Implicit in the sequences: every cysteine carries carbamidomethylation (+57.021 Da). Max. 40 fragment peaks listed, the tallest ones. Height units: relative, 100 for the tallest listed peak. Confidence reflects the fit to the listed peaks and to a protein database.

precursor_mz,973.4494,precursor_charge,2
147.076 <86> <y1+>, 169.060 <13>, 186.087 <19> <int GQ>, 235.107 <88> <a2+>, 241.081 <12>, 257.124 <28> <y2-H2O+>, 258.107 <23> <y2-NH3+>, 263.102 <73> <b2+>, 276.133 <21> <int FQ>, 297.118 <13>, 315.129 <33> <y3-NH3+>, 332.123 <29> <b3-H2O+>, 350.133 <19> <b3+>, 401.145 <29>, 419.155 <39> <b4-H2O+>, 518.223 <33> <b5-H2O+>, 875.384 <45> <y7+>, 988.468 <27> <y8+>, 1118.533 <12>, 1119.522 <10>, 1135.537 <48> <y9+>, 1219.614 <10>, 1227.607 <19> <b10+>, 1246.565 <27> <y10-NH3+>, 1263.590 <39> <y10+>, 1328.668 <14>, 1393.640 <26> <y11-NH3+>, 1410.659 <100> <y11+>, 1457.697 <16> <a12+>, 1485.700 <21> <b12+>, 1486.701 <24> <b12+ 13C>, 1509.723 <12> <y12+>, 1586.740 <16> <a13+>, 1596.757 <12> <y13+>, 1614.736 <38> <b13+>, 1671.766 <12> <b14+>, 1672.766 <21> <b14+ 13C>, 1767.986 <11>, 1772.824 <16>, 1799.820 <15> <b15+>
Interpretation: DFSSVFQFLREEEGQQ - secure
Modified residues: none | Precursor error: -0.6 ppm | Matched intensity: 88% | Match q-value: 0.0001 | Protein match: 3-hydroxyisobutyrate dehydrogenase (HIBADH, A0A671UV77) | Position in protein: 315-330 | Species: Sparus aurata

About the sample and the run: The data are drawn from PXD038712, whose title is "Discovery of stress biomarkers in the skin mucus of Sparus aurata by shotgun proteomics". Sample source (organism): Sparus aurata. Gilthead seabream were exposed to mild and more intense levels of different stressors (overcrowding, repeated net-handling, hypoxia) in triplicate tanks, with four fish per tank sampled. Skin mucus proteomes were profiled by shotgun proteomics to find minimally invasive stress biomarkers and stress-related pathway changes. Protein digestion was performed with trypsin. Acquisition was done on Q Exactive.